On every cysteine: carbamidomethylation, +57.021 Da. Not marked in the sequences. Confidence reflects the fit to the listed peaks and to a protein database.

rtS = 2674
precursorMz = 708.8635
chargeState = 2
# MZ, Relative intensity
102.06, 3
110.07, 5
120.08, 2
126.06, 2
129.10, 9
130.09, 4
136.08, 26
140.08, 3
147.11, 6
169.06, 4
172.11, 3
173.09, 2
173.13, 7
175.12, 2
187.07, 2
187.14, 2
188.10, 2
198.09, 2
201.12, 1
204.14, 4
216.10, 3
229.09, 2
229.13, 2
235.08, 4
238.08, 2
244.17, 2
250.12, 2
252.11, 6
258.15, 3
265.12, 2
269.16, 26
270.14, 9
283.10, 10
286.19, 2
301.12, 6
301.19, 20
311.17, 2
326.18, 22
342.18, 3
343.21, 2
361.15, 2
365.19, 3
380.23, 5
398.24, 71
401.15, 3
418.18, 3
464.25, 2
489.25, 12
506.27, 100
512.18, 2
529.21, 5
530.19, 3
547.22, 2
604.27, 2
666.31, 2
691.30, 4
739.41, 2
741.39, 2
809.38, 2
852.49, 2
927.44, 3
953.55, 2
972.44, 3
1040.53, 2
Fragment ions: y1 = 147.11, y2 = 204.14, y3 = 301.19, y4 = 398.24, y7 = 739.41, y8 = 852.49, y9 = 953.55, b2 = 187.07, b3 = 301.12, y1-H2O = 129.10, y1-NH3 = 130.09, y4-H2O = 380.23, b2-H2O = 169.06, b3-H2O = 283.10, b5-H2O = 547.22, a1 = 102.06, internal INN = 342.18, immonium Y = 136.08
Best match: EGNYTINNIPPGK
P(correct): 0.99
Mods: none | Molecular formula: C62H97N17O21 | Calculated monoisotopic mass: 1415.7045 Da | Precursor error: +5.6 ppm | Matched intensity: 40% | Measured neutral mass: 1415.712 Da | Order taken from the database: E1-G2, N7-I9

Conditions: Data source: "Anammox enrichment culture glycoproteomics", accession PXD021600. The study covers Candidatus Kuenenia stuttgartensis and Candidatus Brocadia sapporoensis. Sample details: material: enrichment culture biomass. The protein sample was treated with trypsin for digestion. Instrument used: Q Exactive. Fragmentation used: HCD.